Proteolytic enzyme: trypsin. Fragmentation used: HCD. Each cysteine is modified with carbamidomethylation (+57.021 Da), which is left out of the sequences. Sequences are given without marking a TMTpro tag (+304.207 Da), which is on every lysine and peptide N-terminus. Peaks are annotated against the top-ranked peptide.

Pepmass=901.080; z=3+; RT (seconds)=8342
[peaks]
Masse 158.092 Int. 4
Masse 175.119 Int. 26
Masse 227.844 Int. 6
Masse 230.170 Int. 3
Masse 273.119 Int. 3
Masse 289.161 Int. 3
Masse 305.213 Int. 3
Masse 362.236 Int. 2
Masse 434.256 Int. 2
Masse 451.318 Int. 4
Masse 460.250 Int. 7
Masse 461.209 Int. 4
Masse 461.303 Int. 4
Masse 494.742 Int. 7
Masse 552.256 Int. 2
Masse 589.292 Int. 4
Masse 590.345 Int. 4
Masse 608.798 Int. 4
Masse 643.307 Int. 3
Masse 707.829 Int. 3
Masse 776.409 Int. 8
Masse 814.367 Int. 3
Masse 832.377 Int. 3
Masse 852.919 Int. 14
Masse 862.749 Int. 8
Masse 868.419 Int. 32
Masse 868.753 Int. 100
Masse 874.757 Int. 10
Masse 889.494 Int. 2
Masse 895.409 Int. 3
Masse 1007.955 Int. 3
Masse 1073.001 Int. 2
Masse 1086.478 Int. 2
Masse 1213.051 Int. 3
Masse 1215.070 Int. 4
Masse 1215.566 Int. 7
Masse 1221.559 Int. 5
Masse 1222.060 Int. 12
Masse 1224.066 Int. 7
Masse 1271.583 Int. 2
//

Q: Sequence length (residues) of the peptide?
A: 21 residues long.

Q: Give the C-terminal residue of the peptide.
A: R (arginine).

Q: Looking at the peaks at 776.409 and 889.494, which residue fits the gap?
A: The gap equals 113.085 and corresponds to leucine or isoleucine (L/I), which has a residue mass of 113.084.

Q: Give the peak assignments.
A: 175.119 y1 +R, 460.250 y4 +GLD, 589.292 y5 +E, 832.377 y7 +NE, 494.742 y8++ +R, 552.256 y9++ +D, 608.798 y10++ +L, 362.236 b1 +G, 461.303 b2 +V, 590.345 b3 +E, 776.409 b5 +GE, 889.494 b6 +L, 158.092 y1-NH3, 273.119 y2-NH3, 814.367 y7-H2O, 1086.478 y9-NH3, 643.307 y11-H3PO4++, 707.829 y12-H3PO4++, 1215.070 b20-H3PO4++, 868.419 precursor-H3PO4+++, 895.409 precursor-NH3+++, 305.213 whole tag, 1215.566 b20-H3PO4++ isotope

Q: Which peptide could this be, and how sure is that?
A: GVEGELGNEES(ph)LDRNEEGLDR, probability 0.99

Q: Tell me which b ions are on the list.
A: b1, b2, b3, b5 and b6.